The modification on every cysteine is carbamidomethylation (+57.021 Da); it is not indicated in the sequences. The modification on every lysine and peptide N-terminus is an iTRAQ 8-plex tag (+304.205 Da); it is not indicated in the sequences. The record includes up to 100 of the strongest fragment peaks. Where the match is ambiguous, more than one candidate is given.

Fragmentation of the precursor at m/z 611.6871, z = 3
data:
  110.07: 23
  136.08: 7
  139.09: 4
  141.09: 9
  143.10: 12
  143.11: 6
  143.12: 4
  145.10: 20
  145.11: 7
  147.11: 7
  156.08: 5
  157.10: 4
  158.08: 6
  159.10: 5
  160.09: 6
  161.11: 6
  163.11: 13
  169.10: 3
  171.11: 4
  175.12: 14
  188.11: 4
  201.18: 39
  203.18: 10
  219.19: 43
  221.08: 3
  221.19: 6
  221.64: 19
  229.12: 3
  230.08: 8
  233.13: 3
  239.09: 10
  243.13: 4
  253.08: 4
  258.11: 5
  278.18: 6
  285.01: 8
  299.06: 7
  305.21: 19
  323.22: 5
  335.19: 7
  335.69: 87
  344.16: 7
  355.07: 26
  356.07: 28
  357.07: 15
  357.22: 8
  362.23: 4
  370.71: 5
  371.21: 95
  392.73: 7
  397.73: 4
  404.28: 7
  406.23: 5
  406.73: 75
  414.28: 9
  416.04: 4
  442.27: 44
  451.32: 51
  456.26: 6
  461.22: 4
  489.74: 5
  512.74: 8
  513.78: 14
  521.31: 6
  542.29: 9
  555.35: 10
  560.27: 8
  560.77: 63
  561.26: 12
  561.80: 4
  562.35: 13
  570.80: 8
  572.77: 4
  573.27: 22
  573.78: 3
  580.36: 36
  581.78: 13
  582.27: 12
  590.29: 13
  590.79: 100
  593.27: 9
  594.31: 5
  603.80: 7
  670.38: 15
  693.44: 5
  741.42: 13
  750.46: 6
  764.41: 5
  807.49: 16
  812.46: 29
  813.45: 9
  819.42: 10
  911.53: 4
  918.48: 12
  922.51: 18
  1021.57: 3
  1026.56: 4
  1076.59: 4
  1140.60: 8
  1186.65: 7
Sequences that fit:
1) HIDAAVDGGLEK (prob. 0.90)
Mods: only the fixed ones; Molecular formula: C66[13C]14H133N21[15N]2O25; Calculated monoisotopic mass: 1832.0253 Da; Precursor mass error: +7.7 ppm; Bonds covered: 11 of 11; Protein's organism: Penaeus vannamei; Precursor neutral mass: 1832.039 Da; Order taken from the database: none
Labelled peaks: 110.07 immonium H | 143.12 internal-AV-CO | 171.11 internal-AV | 221.64 b1²⁺ | 229.12 internal-ID | 230.08 internal-DGG | 243.13 internal-LE | 258.11 internal-DAA | 278.18 b2²⁺ | 305.21 cleaved tag | 335.69 b3²⁺ | 371.21 b4²⁺ | 397.73 b5-H2O²⁺ | 406.73 b5²⁺ | 414.28 a1 | 442.27 b1 | 451.32 y1 | 456.26 b6²⁺ | 513.78 b7²⁺ | 542.29 b8²⁺ | 555.35 b2 | 561.80 b9-H2O²⁺ | 562.35 y2-H2O | 570.80 b9²⁺ | 580.36 y2 | 670.38 b3 | 693.44 y3 | 741.42 b4 | 750.46 y4 | 807.49 y5 | 812.46 b5 | 911.53 b6 | 922.51 y6 | 1021.57 y7 | 1026.56 b7 | 1140.60 b9

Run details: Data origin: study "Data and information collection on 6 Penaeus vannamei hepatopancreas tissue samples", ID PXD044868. Sample: Penaeus vannamei. Sample conditions: material: hepatopancreas; treatment: white spot syndrome virus infection; time: 12 h post infection. Digestion of the proteins employed trypsin. Measured on Q Exactive HF.